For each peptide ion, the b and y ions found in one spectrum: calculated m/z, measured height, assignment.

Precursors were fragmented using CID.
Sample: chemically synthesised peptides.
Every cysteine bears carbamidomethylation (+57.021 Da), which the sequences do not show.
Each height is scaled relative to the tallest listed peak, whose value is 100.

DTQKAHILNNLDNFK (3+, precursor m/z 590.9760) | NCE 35
217.0819	7	b2
237.1214	1	b4^2+
262.1292	1	y4^2+
294.1812	7	y2
318.6712	4	y5^2+
341.1694	25	b6^2+
345.1405	5	b3
375.6927	8	y6^2+
397.7114	28	b7^2+
408.2242	22	y3
432.7141	5	y7^2+
454.2534	20	b8^2+
473.2354	5	b4
489.2562	10	y8^2+
511.2749	23	b9^2+
523.2511	37	y4
544.2725	11	b5
545.7982	21	y9^2+
568.2964	23	b10^2+
614.3276	11	y10^2+
624.8384	9	b11^2+
636.3351	31	y5
649.8462	26	y11^2+
681.3315	73	b6
682.3519	55	b12^2+
713.8937	43	y12^2+
739.3734	19	b13^2+
750.3781	40	y6
777.9230	27	y13^2+
794.4155	21	b7
812.9075	12	b14^2+
828.4468	3	y14^2+
864.4210	100	y7
907.4996	8	b8
977.5051	52	y8
1021.5425	1	b9
1090.5891	7	y9
1135.5854	1	b10
1227.6481	1	y10
1248.6696	1	b11
1298.6852	1	y11
1363.6964	1	b12

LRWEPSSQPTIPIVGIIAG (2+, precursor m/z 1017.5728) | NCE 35
373.2445	1	y4
430.2660	1	y5
456.2718	1	b3
529.3344	4	y6
541.2749	1	b9^2+
585.3143	11	b4
642.4185	1	y7
648.3408	1	b11^2+
682.3671	1	b5
696.8671	1	b12^2+
739.4713	45	y8
753.4092	1	b13^2+
769.3992	1	b6
802.9434	7	b14^2+
831.4541	23	b15^2+
852.5553	2	y9
856.4312	4	b7
887.9962	79	b16^2+
944.5382	78	b17^2+
953.6030	2	y10
961.0307	1	y18^2+
980.0568	87	b18^2+
984.4897	41	b8
1050.6558	20	y11
1081.5425	1	b9
1178.7144	4	y12
1182.5902	4	b10
1265.7463	1	y13
1295.6743	100	b11
1352.7784	1	y14
1392.7271	1	b12
1449.8312	12	y15
1505.8110	10	b13
1578.8738	1	y16
1604.8795	11	b14
1661.9010	1	b15
1764.9530	2	y17
1774.9850	2	b16
1888.0691	1	b17

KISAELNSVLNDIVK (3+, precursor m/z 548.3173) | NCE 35
165.1128	1	b3^2+
180.1363	1	y3^2+
242.1863	1	b2
246.1812	5	y2
265.1526	1	b5^2+
294.6712	1	y5^2+
321.6947	1	b6^2+
329.2183	1	b3
351.2133	12	y6^2+
359.2653	2	y3
378.7162	2	b7^2+
400.2554	3	b4
400.7475	8	y7^2+
422.2322	12	b8^2+
444.2635	3	y8^2+
471.7664	39	b9^2+
474.2922	8	y4
501.2849	4	y9^2+
528.3084	20	b10^2+
529.2980	11	b5
557.8270	1	y10^2+
585.3299	3	b11^2+
588.3351	31	y5
622.3483	1	y11^2+
642.3821	8	b6
642.8433	8	b12^2+
657.8668	2	y12^2+
699.3854	14	b13^2+
701.3828	100	y13^2+
701.4192	100	y6
748.9196	20	b14^2+
756.4250	8	b7
757.9249	3	y14^2+
800.4876	7	y7
843.4570	11	b8
887.5197	4	y8
942.5255	8	b9
1001.5626	1	y9
1055.6095	1	b10
1114.6466	1	y10
1169.6525	1	b11

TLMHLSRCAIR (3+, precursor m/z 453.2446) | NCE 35
175.1190	1	y1
180.1237	1	y3^2+
215.1390	10	b2
242.1228	1	b4^2+
260.1390	1	y4^2+
288.2030	1	y2
298.6649	1	b5^2+
338.1896	10	y5^2+
342.1809	1	b6^2+
346.1795	1	b3
359.2401	1	y3
438.2476	24	y7^2+
483.2384	2	b4
500.2468	1	b8^2+
506.7771	34	y8^2+
519.2708	1	y4
535.7653	2	b9^2+
572.2973	100	y9^2+
592.3074	1	b10^2+
596.3225	2	b5
628.8394	6	y10^2+
675.3719	1	y5
683.3545	1	b6
762.4039	1	y6
839.4556	1	b7
875.4880	1	y7
1012.5469	1	y8
1070.5234	1	b9